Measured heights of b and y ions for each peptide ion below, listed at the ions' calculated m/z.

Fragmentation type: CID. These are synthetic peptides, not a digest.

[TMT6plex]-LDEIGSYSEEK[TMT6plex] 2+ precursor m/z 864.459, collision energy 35
343.254:130 (b_1)
376.276:290 (y_1)
458.281:999 (b_2)
505.318:370 (y_2)
587.324:819 (b_3)
634.361:140 (y_3)
635.822:30 (y_9(2+))
693.335:30 (y_10(2+))
700.408:529 (b_4)
721.393:340 (y_4)
757.429:180 (b_5)
844.461:190 (b_6)
884.456:180 (y_5)
971.488:220 (y_6)
1007.525:150 (b_7)
1028.510:949 (y_7)
1094.557:80 (b_8)
1141.594:549 (y_8)
1223.599:350 (b_9)
1270.636:759 (y_9)
1352.642:350 (b_10)
1385.663:350 (y_10)

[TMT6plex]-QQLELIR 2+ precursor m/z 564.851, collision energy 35
175.119:220 (y_1)
288.203:30 (y_2)
358.229:170 (b_1)
401.287:579 (y_3)
486.287:180 (b_2)
530.330:60 (y_4)
599.371:170 (b_3)
643.414:110 (y_5)
728.414:999 (b_4)
771.472:270 (y_6)
841.498:769 (b_5)
954.582:539 (b_6)

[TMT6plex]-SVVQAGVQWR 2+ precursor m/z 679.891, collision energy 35
317.202:539 (b_1)
361.198:100 (y_2)
416.271:599 (b_2)
472.259:90 (y_8(2+))
489.257:110 (y_3)
515.339:699 (b_3)
588.325:90 (y_4)
643.398:779 (b_4)
645.347:500 (y_5)
714.435:430 (b_5)
716.384:619 (y_6)
771.456:679 (b_6)
844.442:739 (y_7)
870.525:719 (b_7)
943.511:999 (y_8)
998.583:919 (b_8)
1042.579:539 (y_9)
1184.662:220 (b_9)

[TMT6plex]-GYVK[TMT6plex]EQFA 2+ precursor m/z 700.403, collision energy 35
287.192:40 (b_1)
450.255:110 (b_2)
453.794:130 (b_4(2+))
518.316:370 (b_5(2+))
549.323:90 (b_3)
582.345:999 (b_6(2+))
655.879:689 (b_7(2+))
851.482:150 (y_5)
906.581:30 (b_4)
950.551:110 (y_6)
1035.624:30 (b_5)
1113.614:50 (y_7)
1163.682:10 (b_6)

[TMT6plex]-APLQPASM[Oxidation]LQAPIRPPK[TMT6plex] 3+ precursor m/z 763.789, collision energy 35
301.207:599 (b_1)
570.381:400 (y_3)
639.403:599 (b_4)
736.456:400 (b_5)
741.937:799 (y_11(2+))
825.982:999 (y_13(2+))
860.492:200 (b_14(2+))
936.619:400 (y_6)
995.079:999 (y_16(2+))

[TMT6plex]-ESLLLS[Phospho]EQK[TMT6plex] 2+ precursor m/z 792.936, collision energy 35
359.213:280 (b_1)
376.276:869 (y_1)
400.691:10 (y_4(2+))
446.245:190 (b_2)
457.233:50 (y_5(2+))
504.334:609 (y_2)
559.329:609 (b_3)
570.317:60 (y_7(2+))
613.833:60 (y_8(2+))
633.377:849 (y_3)
672.413:999 (b_4)
785.497:290 (b_5)
800.375:150 (y_4)
913.459:160 (y_5)
952.495:40 (b_6)
1026.543:200 (y_6)
1081.538:70 (b_7)
1139.627:50 (y_7)
1209.597:180 (b_8)
1226.660:220 (y_8)

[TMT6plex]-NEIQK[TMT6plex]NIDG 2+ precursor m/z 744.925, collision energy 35
344.213:20 (b_1)
473.256:80 (b_2)
536.332:60 (b_5(2+))
586.340:40 (b_3)
593.353:130 (b_6(2+))
649.895:90 (b_7(2+))
707.409:999 (b_8(2+))
714.398:40 (b_4)
775.451:30 (y_5)
903.510:30 (y_6)
1016.594:50 (y_7)
1145.636:20 (y_8)

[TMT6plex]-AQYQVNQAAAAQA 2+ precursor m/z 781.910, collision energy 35
289.151:200 (y_3)
301.207:67 (b_1)
360.188:200 (y_4)
429.266:133 (b_2)
431.225:200 (y_5)
502.262:133 (y_6)
592.329:400 (b_3)
630.321:266 (y_7)
720.388:533 (b_4)
744.363:599 (y_8)
819.456:866 (b_5)
843.432:200 (y_9)
933.499:266 (b_6)
971.490:67 (y_10)
1061.558:400 (b_7)
1132.595:533 (b_8)
1134.554:67 (y_11)
1203.632:932 (b_9)
1274.669:732 (b_10)
1345.706:999 (b_11)

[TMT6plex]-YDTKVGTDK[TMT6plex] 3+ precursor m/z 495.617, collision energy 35
246.155:20 (y_2(2+))
296.679:40 (y_3(2+))
325.190:30 (y_4(2+))
369.205:350 (b_4(2+))
374.724:110 (y_5(2+))
376.276:480 (y_1)
418.739:579 (b_5(2+))
438.771:210 (y_6(2+))
447.250:190 (b_6(2+))
489.295:549 (y_7(2+))
491.303:90 (y_2)
546.809:90 (y_8(2+))
555.287:120 (b_8(2+))
592.350:420 (y_3)
609.308:30 (b_3)
649.372:999 (y_4)
737.403:190 (b_4)
748.440:100 (y_5)
836.472:150 (b_5)
893.493:20 (b_6)

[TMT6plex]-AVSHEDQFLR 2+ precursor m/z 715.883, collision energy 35
288.203:20 (y_2)
301.207:140 (b_1)
377.208:20 (b_5(2+))
400.276:160 (b_2)
434.722:40 (b_6(2+))
435.271:30 (y_3)
487.308:90 (b_3)
498.751:220 (b_7(2+))
563.330:999 (y_4)
565.783:20 (y_9(2+))
572.285:200 (b_8(2+))
624.367:90 (b_4)
628.827:70 (b_9(2+))
678.357:240 (y_5)
753.409:170 (b_5)
807.400:80 (y_6)
868.436:999 (b_6)
944.458:120 (y_7)
996.495:60 (b_7)
1031.490:280 (y_8)
1130.559:200 (y_9)
1143.563:60 (b_8)
1256.647:140 (b_9)

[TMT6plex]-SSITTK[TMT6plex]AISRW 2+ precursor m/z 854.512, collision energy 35
317.202:20 (b_1)
361.198:30 (y_2)
404.234:50 (b_2)
448.230:30 (y_3)
517.318:50 (b_3)
538.839:30 (b_6(2+))
545.832:30 (y_7(2+))
561.314:70 (y_4)
574.358:80 (b_7(2+))
596.356:20 (y_8(2+))
618.366:60 (b_4)
630.900:130 (b_8(2+))
632.352:40 (y_5)
652.898:30 (y_9(2+))
674.416:90 (b_9(2+))
696.414:30 (y_10(2+))
719.414:60 (b_5)
752.467:999 (b_10(2+))
989.609:40 (y_6)
1076.672:40 (b_6)
1090.657:60 (y_7)
1147.709:40 (b_7)
1191.705:130 (y_8)
1260.793:50 (b_8)
1304.789:40 (y_9)
1347.825:40 (b_9)
1391.821:60 (y_10)